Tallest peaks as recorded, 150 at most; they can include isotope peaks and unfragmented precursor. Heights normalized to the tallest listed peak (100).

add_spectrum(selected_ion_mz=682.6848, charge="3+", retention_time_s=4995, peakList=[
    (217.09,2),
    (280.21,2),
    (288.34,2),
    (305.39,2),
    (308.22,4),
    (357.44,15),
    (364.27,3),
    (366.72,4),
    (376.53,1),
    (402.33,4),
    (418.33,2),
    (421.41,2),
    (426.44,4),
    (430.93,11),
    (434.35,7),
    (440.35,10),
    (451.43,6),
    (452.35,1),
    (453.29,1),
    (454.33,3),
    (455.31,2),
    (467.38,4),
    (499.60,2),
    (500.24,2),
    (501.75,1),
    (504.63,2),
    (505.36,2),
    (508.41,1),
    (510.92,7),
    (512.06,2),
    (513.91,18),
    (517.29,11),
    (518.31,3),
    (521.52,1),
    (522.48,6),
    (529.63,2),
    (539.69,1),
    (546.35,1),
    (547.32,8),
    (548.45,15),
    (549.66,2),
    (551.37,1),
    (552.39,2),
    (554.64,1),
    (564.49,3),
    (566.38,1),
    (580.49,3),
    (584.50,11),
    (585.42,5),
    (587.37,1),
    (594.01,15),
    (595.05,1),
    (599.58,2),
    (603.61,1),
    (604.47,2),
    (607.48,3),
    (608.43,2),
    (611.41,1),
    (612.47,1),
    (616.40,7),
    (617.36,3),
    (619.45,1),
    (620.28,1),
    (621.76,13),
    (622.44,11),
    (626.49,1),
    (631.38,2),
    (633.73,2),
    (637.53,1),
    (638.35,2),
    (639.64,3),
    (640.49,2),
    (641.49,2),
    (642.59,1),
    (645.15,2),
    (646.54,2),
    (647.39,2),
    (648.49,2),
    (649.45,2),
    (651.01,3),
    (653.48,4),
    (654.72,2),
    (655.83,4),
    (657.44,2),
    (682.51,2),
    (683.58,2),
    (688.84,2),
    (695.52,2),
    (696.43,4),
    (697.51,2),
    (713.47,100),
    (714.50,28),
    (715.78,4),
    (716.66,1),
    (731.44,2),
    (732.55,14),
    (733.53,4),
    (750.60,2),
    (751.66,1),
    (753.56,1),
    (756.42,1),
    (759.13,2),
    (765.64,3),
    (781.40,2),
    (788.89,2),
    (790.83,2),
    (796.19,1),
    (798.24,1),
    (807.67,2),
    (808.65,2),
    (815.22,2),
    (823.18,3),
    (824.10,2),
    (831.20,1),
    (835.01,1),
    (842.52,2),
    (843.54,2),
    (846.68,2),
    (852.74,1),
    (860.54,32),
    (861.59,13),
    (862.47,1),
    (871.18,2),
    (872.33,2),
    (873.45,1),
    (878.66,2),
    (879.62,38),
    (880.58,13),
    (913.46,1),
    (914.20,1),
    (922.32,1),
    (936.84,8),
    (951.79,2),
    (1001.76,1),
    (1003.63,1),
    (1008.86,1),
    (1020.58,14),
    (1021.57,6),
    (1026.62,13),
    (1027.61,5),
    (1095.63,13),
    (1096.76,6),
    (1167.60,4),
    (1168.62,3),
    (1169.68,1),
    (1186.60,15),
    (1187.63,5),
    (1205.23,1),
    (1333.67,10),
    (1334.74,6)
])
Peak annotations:
ion	m/z
y3	402.33
y4	517.29
y5	616.40
y6	713.47
y6(2+)	357.44
y7	860.54
y7(2+)	430.93
y8	1020.58
y8(2+)	510.92
y9	1167.60
y9(2+)	584.50
y12(2+)	750.60
b1	434.35
b2	547.32
b4	732.55
b5	879.62
b5(2+)	440.35
b6	1026.62
b6(2+)	513.91
b7	1186.60
b7(2+)	594.01
b8	1333.67
b10(2+)	765.64
b13(2+)	936.84
y6-H2O	695.52
y6-NH3	696.43
y7-H2O	842.52
b3-H2O	657.44
a3	647.39
y4+i	518.31
y5+i	617.36
b4+i	733.53
b5+i	880.58
y8+i	1021.57
b6+i	1027.61
b7+i	1187.63
b8+i	1334.74
Rank 1: (itraq8)-EIQGFFC(cam)FPVDNLR (99%)
Modifications: an iTRAQ 8-plex tag on the N-terminus and carbamidomethylation on C7
Matched intensity: 58%
Protein: Phosphoribosyl pyrophosphate synthase-associated protein 1 (Prpsap1, Q63468)
Residues whose order the peaks leave open: Q3-G4, N12-L13

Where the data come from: The biological material was derived from Rattus rattus. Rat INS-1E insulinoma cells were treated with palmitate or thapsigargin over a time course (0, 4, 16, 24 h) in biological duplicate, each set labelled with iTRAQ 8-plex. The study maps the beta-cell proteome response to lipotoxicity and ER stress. Sample conditions: material: INS-1E insulinoma cells; strain: INS-1E. Protein digestion was performed with trypsin. Spectra were acquired by CID fragmentation; the instrument was LTQ Orbitrap Velos. The fragment scans are low resolution (about ±0.5 m/z).